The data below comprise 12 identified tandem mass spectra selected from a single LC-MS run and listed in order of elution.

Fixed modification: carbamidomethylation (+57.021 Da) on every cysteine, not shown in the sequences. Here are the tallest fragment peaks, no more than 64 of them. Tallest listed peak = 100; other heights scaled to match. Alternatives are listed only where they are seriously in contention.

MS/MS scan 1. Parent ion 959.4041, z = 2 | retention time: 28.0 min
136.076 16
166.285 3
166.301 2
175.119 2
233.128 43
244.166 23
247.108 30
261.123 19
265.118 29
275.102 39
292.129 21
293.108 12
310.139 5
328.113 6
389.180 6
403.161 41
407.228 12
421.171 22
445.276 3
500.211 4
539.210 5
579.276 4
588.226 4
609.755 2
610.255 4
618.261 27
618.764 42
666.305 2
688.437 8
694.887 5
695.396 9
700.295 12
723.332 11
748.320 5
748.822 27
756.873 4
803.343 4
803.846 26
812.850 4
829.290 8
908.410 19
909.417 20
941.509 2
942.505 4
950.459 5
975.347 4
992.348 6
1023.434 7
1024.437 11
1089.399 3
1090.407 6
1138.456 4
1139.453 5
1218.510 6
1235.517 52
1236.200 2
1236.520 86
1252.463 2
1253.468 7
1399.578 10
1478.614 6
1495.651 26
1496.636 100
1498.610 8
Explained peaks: 244.166 (y2), 407.228 (y3), 579.276 (y5), 666.305 (y6), 723.332 (y7), 908.410 (y9), 1023.434 (y10), 1138.456 (y11), 1235.517 (y12), 618.261 (y12++), 748.320 (y14++), 293.108 (b2), 421.171 (b3), 609.755 (y12-NH3++), 1478.614 (y14-NH3), 803.343 (y15-H2O++), 275.102 (b2-H2O), 403.161 (b3-H2O), 500.211 (b4-H2O), 265.118 (a2), 233.128 (PY-CO internal), 261.123 (PY internal), 292.129 (YQ internal), 328.113 (PDD internal), 389.180 (YQP internal), 588.226 (PYPDD internal), 136.076 (imm. Y), 610.255 (y12-NH3++ iso1), 618.764 (y12++ iso1), 748.822 (y14++ iso1), 803.846 (y15-H2O++ iso1), 909.417 (y9 iso1), 1024.437 (y10 iso1), 1139.453 (y11 iso1), 1236.520 (y12 iso1)
Proposed peptide: EYQPYPDDGQGSGDYPK at M+2
Confidence: confident

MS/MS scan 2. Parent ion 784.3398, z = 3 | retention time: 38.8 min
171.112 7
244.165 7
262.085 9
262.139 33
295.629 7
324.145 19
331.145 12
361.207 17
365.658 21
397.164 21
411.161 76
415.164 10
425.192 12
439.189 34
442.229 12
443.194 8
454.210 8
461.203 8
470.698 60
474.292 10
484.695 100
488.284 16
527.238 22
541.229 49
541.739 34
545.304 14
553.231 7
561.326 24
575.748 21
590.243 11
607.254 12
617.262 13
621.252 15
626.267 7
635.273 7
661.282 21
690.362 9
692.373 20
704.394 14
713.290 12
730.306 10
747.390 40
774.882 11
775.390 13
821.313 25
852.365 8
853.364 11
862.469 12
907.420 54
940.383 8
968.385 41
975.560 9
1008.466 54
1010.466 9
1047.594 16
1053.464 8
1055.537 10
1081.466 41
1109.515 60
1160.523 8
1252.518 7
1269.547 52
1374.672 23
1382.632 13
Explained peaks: 262.139 (y2), 361.207 (y3), 474.292 (y4), 561.326 (y5), 690.362 (y6), 747.390 (y7), 907.420 (y8), 454.210 (y8++), 1008.466 (y9), 1109.515 (y10), 1269.547 (y11), 635.273 (y11++), 1382.632 (y12), 324.145 (b2), 461.203 (b3), 590.243 (b4), 295.629 (b4++), 661.282 (b5), 331.145 (b5++), 821.313 (b6), 411.161 (b6++), 968.385 (b7), 484.695 (b7++), 1081.466 (b8), 541.229 (b8++), 621.252 (b9++), 1252.518 (y11-NH3), 626.267 (y11-H2O++), 443.194 (b3-H2O), 713.290 (b11-H2O++), 940.383 (a7), 1053.464 (a8), 262.085 (CT internal)
Proposed peptide: HWHEACFLCTTCGESLVDK at M+1
Confidence: confident

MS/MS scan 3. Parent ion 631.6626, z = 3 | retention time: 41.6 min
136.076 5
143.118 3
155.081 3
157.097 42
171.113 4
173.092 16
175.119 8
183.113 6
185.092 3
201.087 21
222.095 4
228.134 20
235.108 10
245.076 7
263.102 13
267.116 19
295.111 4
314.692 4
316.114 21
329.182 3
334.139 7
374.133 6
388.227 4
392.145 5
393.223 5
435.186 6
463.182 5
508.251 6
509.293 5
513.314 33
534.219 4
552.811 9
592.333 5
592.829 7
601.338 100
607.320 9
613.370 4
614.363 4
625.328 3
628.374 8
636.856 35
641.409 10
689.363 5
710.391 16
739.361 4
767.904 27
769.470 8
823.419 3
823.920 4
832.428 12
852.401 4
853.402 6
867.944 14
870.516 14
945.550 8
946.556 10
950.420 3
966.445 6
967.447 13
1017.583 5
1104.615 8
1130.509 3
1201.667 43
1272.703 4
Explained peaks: 175.119 (y1), 513.314 (y4), 641.409 (y5), 769.470 (y6), 870.516 (y7), 1017.583 (y8), 509.293 (y8++), 1104.615 (y9), 552.811 (y9++), 1201.667 (y10), 601.338 (y10++), 1272.703 (y11), 636.856 (y11++), 710.391 (y12++), 767.904 (y13++), 832.428 (y14++), 867.944 (y15++), 157.097 (b2), 228.134 (b3), 592.333 (y10-H2O++), 592.829 (y10-NH3++), 823.419 (y14-H2O++), 823.920 (y14-NH3++), 143.118 (VA-CO internal), 171.113 (VA internal), 173.092 (AE-CO internal), 185.092 (PS internal), 201.087 (AE internal), 235.108 (SF internal), 245.076 (ED internal), 263.102 (DF internal), 316.114 (AED internal), 334.139 (DFA internal), 374.133 (EDF-H2O internal), 392.145 (EDF internal), 463.182 (AEDF internal), 689.363 (PSFTQK internal)
Proposed peptide: GVAEDFAPSFTQKPQLR at M+2
Confidence: confident

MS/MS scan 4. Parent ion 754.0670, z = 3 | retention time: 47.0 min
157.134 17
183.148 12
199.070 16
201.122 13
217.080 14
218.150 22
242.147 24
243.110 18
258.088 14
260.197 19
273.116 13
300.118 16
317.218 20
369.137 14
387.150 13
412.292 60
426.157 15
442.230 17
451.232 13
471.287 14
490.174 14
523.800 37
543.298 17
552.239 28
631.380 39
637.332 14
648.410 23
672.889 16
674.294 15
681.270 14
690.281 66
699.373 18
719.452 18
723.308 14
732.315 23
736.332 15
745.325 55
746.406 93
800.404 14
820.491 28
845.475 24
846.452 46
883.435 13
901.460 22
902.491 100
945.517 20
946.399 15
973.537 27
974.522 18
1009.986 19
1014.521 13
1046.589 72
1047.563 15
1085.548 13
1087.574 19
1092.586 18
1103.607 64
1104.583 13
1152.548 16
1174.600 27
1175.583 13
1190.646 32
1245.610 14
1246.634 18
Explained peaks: 218.150 (y2), 317.218 (y3), 631.380 (y7), 746.406 (y8), 845.475 (y9), 902.491 (y10), 973.537 (y11), 1087.574 (y12), 1174.600 (y13), 412.292 (b4), 800.404 (b7), 901.460 (b8), 451.232 (b8++), 543.298 (b10++), 201.122 (y2-NH3), 442.230 (b8-H2O++), 157.134 (a2), 243.110 (NAG internal)
Proposed peptide: ALKVPCMTIASNAGVDGASVVAK at M+1
Confidence: confident

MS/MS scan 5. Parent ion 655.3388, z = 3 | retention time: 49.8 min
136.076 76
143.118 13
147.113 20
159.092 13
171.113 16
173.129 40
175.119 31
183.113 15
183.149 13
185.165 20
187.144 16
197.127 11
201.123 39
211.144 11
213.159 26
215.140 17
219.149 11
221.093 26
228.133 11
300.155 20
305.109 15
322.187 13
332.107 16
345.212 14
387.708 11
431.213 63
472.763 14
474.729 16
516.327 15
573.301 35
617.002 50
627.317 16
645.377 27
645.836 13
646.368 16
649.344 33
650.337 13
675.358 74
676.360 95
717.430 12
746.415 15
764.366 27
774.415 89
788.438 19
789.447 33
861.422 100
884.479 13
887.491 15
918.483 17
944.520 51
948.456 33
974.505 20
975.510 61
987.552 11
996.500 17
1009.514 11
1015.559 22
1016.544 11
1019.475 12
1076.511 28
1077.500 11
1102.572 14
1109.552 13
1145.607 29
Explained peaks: 175.119 (y1), 322.187 (y2), 649.344 (y5), 764.366 (y6), 861.422 (y7), 431.213 (y7++), 948.456 (y8), 474.729 (y8++), 1019.475 (y9), 1076.511 (y10), 516.327 (b4), 645.377 (b5), 774.415 (b6), 387.708 (b6++), 887.491 (b7), 944.520 (b8), 472.763 (b8++), 1015.559 (b9), 1102.572 (b10), 746.415 (a6), 300.155 (ELG internal)
Proposed peptide: RIFVEELGASPDNNVFR at M+1
Confidence: confident

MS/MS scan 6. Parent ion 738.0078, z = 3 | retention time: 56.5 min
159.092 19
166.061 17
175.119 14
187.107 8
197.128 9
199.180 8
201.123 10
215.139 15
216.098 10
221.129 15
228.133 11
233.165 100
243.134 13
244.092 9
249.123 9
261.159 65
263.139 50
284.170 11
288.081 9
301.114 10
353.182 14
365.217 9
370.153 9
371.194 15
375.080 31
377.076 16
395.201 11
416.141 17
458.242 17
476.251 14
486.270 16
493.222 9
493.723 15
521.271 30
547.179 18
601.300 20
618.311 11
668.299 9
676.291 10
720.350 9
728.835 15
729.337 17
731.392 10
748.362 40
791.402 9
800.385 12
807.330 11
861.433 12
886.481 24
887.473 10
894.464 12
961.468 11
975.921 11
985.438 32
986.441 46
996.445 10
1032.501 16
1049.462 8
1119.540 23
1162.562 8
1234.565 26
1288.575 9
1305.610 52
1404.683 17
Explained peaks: 284.170 (y2), 486.270 (y4), 601.300 (y5), 748.362 (y6), 861.433 (y7), 1032.501 (y9), 1119.540 (y10), 1234.565 (y11), 1305.610 (y12), 1404.683 (y13), 975.921 (y18++), 1049.462 (y19++), 261.159 (b2), 676.291 (b6), 807.330 (b7), 1288.575 (y12-NH3), 233.165 (a2), 288.081 (DGD internal), 301.114 (GDQ internal), 416.141 (DGDQ internal)
Proposed peptide: IFDGDQMVADSGNLFDTTHK at M+1
Confidence: confident

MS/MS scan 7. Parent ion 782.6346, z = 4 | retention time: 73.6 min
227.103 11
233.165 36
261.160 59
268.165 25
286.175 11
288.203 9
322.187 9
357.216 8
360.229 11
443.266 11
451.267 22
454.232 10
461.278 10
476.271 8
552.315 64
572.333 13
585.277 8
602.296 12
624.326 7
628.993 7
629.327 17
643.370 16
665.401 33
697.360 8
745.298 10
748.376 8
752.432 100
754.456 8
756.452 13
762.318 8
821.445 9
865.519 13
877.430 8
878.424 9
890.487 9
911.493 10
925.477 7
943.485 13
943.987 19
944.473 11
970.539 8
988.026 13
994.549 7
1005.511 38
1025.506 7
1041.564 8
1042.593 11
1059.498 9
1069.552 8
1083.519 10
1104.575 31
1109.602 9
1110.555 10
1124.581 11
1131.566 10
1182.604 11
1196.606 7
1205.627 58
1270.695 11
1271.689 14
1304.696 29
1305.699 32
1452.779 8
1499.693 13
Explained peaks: 288.203 (y2), 451.267 (y3), 552.315 (y4), 665.401 (y5), 752.432 (y6), 865.519 (y7), 994.549 (y8), 1109.602 (y9), 1305.699 (y11), 1452.779 (y12), 988.026 (y18++), 1069.552 (y19++), 1182.604 (y21++), 286.175 (b3), 357.216 (b4), 602.296 (b6), 762.318 (b7), 268.165 (b3-H2O), 454.232 (b5-NH3), 585.277 (b6-NH3), 745.298 (b7-NH3), 227.103 (PE internal)
Proposed peptide: ATIANMCPEYGATVGHFPVDEISLTYLR at M+2
Confidence: confident

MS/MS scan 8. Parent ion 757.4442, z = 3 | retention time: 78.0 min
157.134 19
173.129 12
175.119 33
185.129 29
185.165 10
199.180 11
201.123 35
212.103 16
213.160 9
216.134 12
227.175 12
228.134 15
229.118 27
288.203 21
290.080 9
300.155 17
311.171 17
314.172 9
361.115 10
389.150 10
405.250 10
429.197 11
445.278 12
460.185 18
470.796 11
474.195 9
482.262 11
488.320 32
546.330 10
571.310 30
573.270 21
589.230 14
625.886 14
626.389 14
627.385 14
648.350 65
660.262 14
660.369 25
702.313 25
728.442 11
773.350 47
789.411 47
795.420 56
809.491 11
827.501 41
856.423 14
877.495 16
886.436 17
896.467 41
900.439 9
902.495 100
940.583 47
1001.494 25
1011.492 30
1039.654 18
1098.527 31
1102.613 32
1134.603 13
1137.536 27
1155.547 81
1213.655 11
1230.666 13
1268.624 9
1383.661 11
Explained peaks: 445.278 (y5), 546.330 (y6), 660.369 (y7), 789.411 (y8), 902.495 (y9), 1102.613 (y11), 1230.666 (y12), 216.134 (b2), 627.385 (b6), 827.501 (b8), 940.583 (b9), 470.796 (b9++), 1039.654 (b10), 1213.655 (y12-NH3), 809.491 (b8-H2O), 405.250 (b8-H2O++)
Proposed peptide: SKVQALTVIVQTVIENTGGALK at M+1
Confidence: confident

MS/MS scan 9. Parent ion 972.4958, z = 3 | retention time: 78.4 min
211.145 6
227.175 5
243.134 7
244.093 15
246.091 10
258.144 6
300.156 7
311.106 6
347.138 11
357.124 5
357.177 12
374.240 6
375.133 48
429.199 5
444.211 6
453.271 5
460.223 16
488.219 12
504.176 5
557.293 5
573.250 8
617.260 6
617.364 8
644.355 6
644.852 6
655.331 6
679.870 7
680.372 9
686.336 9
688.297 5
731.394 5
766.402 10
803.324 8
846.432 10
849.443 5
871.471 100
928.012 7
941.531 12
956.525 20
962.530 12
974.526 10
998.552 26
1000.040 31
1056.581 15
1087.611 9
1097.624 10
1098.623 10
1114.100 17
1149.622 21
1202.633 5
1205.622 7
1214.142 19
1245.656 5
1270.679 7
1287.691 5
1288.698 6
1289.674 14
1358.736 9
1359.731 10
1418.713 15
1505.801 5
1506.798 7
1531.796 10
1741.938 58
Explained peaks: 617.364 (y5), 846.432 (y7), 974.526 (y8), 1087.611 (y9), 1202.633 (y10), 1289.674 (y11), 1418.713 (y12), 1531.796 (y13), 766.402 (y13++), 1741.938 (y15), 871.471 (y15++), 928.012 (y16++), 956.525 (y17++), 1000.040 (y18++), 1056.581 (y19++), 1114.100 (y20++), 1149.622 (y21++), 1214.142 (y22++), 1270.679 (y23++), 246.091 (b3), 375.133 (b4), 488.219 (b5), 617.260 (b6), 688.297 (b7), 803.324 (b8), 1205.622 (y22-NH3++), 357.124 (b4-H2O), 347.138 (a4), 460.223 (a5), 211.145 (IP internal), 227.175 (II internal), 243.134 (EI internal), 244.093 (GGE internal), 258.144 (LSG internal), 300.156 (GEI internal), 357.177 (GGEI internal), 429.199 (GEIE internal), 453.271 (PIIE internal), 655.331 (PIIESD internal)
Proposed peptide: MGGEIEADLSGIPIIESDIKNDESLLR at M+1
Confidence: confident

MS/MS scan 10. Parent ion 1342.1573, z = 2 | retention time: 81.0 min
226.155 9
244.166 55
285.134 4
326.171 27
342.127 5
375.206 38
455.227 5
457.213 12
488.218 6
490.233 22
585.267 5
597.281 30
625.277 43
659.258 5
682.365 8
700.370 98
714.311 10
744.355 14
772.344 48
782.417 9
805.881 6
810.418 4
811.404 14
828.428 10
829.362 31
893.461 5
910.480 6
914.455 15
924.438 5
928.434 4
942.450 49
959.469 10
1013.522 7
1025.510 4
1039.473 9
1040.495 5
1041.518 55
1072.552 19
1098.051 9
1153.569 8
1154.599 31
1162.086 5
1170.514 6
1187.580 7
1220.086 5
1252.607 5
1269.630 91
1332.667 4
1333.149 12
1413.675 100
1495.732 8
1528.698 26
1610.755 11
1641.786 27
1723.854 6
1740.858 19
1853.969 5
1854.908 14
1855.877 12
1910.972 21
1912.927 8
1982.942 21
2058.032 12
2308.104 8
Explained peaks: 244.166 (y2), 375.206 (y3), 490.233 (y4), 700.370 (y6), 828.428 (y7), 959.469 (y8), 1072.552 (y9), 1187.580 (y10), 1413.675 (y12), 1528.698 (y13), 1641.786 (y14), 1740.858 (y15), 1910.972 (y17), 2058.032 (y18), 1098.051 (y19++), 1162.086 (y20++), 488.218 (b4), 625.277 (b5), 772.344 (b6), 829.362 (b7), 942.450 (b8), 1041.518 (b9), 1154.599 (b10), 1269.630 (b11), 1495.732 (b13), 1610.755 (b14), 805.881 (b14++), 1982.942 (b17), 1040.495 (b18++), 2308.104 (b20), 226.155 (y2-H2O), 682.365 (y6-H2O), 810.418 (y7-H2O), 811.404 (y7-NH3), 1153.569 (y20-NH3++), 924.438 (b8-H2O), 1252.607 (b11-NH3), 597.281 (a5), 744.355 (a6), 914.455 (a8), 1013.522 (a9), 1333.149 (p-NH3++), 285.134 (HF internal), 326.171 (LDP internal), 457.213 (PIDM internal), 714.311 (PEDLMQ internal)
Proposed peptide: IMDQHFGLVLDPEDLMQPIDMPK at M+1
Confidence: confident

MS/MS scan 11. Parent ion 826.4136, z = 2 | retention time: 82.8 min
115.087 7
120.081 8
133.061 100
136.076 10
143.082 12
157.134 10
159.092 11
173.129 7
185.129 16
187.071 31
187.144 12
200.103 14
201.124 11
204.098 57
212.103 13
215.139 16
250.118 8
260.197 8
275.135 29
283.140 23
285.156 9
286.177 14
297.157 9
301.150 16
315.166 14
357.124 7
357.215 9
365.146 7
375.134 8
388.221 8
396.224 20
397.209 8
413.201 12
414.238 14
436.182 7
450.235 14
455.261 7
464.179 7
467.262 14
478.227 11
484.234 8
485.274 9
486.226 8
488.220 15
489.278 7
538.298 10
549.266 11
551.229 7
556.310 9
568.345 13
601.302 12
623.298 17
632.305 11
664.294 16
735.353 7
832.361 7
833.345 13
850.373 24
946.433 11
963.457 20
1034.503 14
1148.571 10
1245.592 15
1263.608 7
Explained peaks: 133.061 (y1), 204.098 (y2), 275.135 (y3), 388.221 (y4), 201.124 (b2), 315.166 (b3), 478.227 (b4), 549.266 (b5), 664.294 (b6), 850.373 (b7), 963.457 (b8), 1034.503 (b9), 1263.608 (b11), 187.071 (y2-NH3), 297.157 (b3-H2O), 832.361 (b7-H2O), 833.345 (b7-NH3), 946.433 (b8-NH3), 1245.592 (b11-H2O), 173.129 (a2), 450.235 (a4), 115.087 (AA-CO internal), 143.082 (AA internal), 157.134 (IA-CO internal), 185.129 (IA internal), 187.144 (TI-CO internal), 200.103 (AQ internal), 215.139 (TI internal), 283.140 (AQT-H2O internal), 286.177 (TIA internal), 301.150 (AQT internal), 357.215 (TIAA internal), 365.146 (SNY internal), 414.238 (IAQT internal), 436.182 (SNYA internal), 464.179 (NYAD internal), 136.076 (imm. Y), 159.092 (imm. W)
Proposed peptide: LSNYADWIAQTIAAN at M+1
Confidence: confident

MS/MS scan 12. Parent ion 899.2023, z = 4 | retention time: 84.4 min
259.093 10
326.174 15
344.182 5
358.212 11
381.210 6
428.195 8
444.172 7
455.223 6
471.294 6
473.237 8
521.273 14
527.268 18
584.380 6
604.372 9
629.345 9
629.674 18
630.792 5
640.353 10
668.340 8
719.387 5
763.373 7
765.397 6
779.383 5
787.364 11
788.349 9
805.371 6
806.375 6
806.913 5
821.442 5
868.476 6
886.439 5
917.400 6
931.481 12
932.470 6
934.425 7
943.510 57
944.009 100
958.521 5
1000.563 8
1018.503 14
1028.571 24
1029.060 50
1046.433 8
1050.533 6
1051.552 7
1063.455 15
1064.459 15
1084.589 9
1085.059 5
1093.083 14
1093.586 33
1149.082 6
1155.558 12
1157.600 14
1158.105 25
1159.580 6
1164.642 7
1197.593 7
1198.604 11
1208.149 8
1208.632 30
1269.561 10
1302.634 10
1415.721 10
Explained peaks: 604.372 (y5), 719.387 (y6), 931.481 (y8), 1018.503 (y9), 1155.558 (y10), 1302.634 (y11), 1415.721 (y12), 821.442 (y14++), 943.510 (y16++), 629.345 (y16+++), 1028.571 (y18++), 1093.083 (y19++), 1157.600 (y20++), 1208.149 (y21++), 344.182 (b3), 805.371 (b7), 934.425 (b8), 1063.455 (b9), 1149.082 (y20-NH3++), 326.174 (b3-H2O), 473.237 (b4-H2O), 787.364 (b7-H2O), 788.349 (b7-NH3), 917.400 (b8-NH3), 1046.433 (b9-NH3), 1197.593 (p+++), 358.212 (LPF internal), 444.172 (ENAE internal), 471.294 (LPFL internal), 584.380 (PFLIL internal), 629.674 (y16+++ iso1), 806.375 (b7 iso1), 944.009 (y16++ iso1), 1064.459 (b9 iso1), 1093.586 (y19++ iso1), 1158.105 (y20++ iso1)
Proposed peptide: EITFENAEELTEEGLPFLILFHSPDDKESIK at M+3
Confidence: confident

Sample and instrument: The sample under study is from Psylliodes chrysocephalus. Conditions of this sample: material: whole body, adult females (pool of 4). The digesting enzyme was trypsin. Fragment spectra were generated by HCD and measured on Q Exactive.